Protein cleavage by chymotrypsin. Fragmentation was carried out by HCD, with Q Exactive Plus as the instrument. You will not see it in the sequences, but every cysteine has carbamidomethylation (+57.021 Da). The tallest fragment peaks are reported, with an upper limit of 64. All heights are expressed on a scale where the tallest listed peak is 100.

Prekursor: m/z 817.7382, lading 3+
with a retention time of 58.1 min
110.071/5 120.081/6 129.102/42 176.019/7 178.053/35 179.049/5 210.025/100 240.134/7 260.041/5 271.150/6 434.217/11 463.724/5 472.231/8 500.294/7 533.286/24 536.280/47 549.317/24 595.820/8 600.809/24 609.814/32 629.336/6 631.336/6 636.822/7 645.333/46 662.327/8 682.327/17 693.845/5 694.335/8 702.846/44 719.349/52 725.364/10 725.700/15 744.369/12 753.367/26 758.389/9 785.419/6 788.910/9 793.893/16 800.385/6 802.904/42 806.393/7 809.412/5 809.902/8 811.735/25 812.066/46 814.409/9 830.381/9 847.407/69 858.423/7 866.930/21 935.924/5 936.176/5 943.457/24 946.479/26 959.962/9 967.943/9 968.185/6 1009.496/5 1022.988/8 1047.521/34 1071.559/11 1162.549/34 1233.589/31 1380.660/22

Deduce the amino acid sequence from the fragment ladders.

The precursor appears at m/z 817.7382 with charge 3+; its neutral mass is 2450.193 Da.

Reading from the C-terminal end, the y series starts at water plus a proton (19.018):
y1 179.049: +160.031 = C(+57.02)
y3 434.217: +255.168 = a gap that could be R + V
y4 533.286: +99.069 = V
y5 662.327: +129.041 = E
y6 719.349: +57.022 = G
y7 847.407: +128.058 = Q
y8 946.479: +99.072 = V
y9 1047.521: +101.042 = T
y10 1162.549: +115.028 = D
y11 1233.589: +71.040 = A
y12 1380.660: +147.071 = F
From the end of the y ladder to the whole peptide (MH+): 1070.54 = an unresolved gap

b series, reading in from the N-terminus, initial value a proton (1.007):
b2 271.150: +270.143 = a gap that could be N + R
b4 500.294: +229.144 = a gap that could be K + T
b5 629.336: +129.042 = E
b7 814.409: +185.073 = a gap that could be A + N, or G + Q
b8 943.457: +129.048 = E
b9 1071.559: +128.102 = K

The steps fix <gap 270.143><gap 229.144>E<gap 185.073>EKFADTVQGEV<gap 255.168>C, where a mass stands for residues that they leave open.

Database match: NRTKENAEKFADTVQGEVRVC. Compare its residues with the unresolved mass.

NR accounts for the 270.143 gap (calc. 270.144).
TK accounts for the 229.144 gap (calc. 229.143).
NA accounts for the 185.073 gap (calc. 185.080).
RV accounts for the 255.168 gap (calc. 255.170).
Its calculated mass is 2450.197 Da, and the precursor gives 2450.193.

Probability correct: 99%
Annotated peaks: 847.41 is y7 | 719.35 is y6 | 536.28 is b9++ | 812.07 is prec-NH3+++ | 645.33 is b11++ | 702.85 is b12++ | 802.90 is b14++ | 1162.55 is y10 | 1047.52 is y9 | 609.81 is b10++ | 1233.59 is y11 | 946.48 is y8 | 753.37 is b13++ | 811.74 is prec-H2O+++ | 943.46 is b8 | 533.29 is y4 | 600.81 is b10-H2O++ | 1380.66 is y12 | 866.93 is b15++ | 793.89 is b14-H2O++ | 744.37 is b13-H2O++ | 1071.56 is b9 | 434.22 is y3 | 725.36 is b6-H2O | 959.96 is b17++ | 830.38 is y7-NH3 | 814.41 is b7 | 967.94 is y17-NH3++ | 472.23 is b8++ | 694.34 is b12-NH3++ | 662.33 is y5 | 858.42 is b15-NH3++ | 636.82 is b11-NH3++ | 500.29 is b4 | 271.15 is b2 | 629.34 is b5 | 120.08 is imm. F | 179.05 is y1 | 463.72 is b8-NH3++ | 1009.50 is b18++ | 693.85 is b12-H2O++